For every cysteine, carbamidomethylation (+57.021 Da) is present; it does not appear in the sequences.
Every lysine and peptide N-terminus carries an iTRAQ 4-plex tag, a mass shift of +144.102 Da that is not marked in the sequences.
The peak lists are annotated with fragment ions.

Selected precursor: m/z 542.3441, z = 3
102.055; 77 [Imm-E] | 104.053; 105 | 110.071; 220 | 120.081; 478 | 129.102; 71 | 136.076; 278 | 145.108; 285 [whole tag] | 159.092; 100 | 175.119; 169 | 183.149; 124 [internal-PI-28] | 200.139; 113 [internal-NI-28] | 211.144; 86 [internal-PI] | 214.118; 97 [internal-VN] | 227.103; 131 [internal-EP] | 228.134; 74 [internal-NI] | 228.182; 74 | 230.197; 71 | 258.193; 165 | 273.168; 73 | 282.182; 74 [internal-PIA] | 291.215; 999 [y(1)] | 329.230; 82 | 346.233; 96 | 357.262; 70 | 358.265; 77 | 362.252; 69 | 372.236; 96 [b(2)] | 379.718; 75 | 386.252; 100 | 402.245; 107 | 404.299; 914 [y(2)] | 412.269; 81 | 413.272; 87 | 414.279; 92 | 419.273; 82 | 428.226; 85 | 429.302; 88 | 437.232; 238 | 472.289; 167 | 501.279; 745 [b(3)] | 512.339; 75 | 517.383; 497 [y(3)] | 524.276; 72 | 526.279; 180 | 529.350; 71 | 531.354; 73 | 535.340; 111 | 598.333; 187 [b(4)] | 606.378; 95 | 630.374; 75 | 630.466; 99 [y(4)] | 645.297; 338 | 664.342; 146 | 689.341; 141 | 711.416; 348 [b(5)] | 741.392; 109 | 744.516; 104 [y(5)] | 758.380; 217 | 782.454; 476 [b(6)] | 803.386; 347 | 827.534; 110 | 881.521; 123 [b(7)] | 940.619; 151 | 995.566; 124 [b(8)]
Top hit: NLEPIAVNILLK, probability 98%
Modifications: only the fixed ones
Calculated mass: 1624.0167 Da
Precursor mass error: -3.8 ppm
Bonds covered: 10 of 11
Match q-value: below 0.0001
Precursor neutral mass: 1624.010 Da

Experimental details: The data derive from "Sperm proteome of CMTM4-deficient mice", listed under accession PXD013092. Species: Mus musculus. The sample: material: sperm; itraq mix: Cmtm4 knockout and wild type. Protein cleavage by trypsin. The data come from Q Exactive.